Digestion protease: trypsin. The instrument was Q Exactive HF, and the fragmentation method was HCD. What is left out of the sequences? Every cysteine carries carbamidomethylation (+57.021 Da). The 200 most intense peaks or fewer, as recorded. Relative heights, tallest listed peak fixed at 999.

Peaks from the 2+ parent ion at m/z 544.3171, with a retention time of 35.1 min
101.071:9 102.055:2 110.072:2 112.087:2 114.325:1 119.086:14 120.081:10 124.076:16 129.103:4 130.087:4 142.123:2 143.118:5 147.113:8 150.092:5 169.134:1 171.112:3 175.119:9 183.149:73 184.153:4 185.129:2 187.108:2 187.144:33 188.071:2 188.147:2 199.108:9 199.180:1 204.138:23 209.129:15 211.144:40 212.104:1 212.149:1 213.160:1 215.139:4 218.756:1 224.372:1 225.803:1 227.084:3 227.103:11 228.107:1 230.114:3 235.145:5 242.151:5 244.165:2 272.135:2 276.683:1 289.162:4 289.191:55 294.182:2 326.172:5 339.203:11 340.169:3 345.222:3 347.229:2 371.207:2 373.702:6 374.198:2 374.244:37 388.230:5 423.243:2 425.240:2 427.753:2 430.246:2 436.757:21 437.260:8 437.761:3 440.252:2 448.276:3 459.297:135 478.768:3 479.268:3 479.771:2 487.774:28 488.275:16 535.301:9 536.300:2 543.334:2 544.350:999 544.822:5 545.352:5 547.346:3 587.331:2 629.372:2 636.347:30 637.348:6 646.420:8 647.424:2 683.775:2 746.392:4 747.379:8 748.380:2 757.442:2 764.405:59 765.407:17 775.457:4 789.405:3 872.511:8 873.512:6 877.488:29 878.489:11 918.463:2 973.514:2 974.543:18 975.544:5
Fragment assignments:
imm Q: 101.071
imm R-NH3: 112.087
imm F: 120.081
y1: 175.119
a2: 183.149
a2 M+1: 184.153
b2: 211.144
b2 M+1: 212.149
y2-NH3: 272.135
y2: 289.162
internal-PIQ: 339.203
y3-NH3: 371.207
y6-H2O^2: 373.702
y3: 388.230
y7-H2O^2: 430.246
internal-PIQT: 440.252
y8-H2O^2: 478.768
y8-H2O^2 M+1: 479.268
y8-H2O^2 M+2: 479.771
y8^2: 487.774
y8^2 M+1: 488.275
y4: 535.301
y4 M+1: 536.300
y5: 636.347
y5 M+1: 637.348
y6-H2O: 746.392
y6-NH3: 747.379
y6-NH3 M+1: 748.380
y6: 764.405
y6 M+1: 765.407
y7: 877.488
y7 M+1: 878.489
y8: 974.543
y8 M+1: 975.544
First choice: IPIQTFVNR (prob. 99%)
Modifications: none
Formula: C50H82N14O13
Share of listed intensity explained: 22%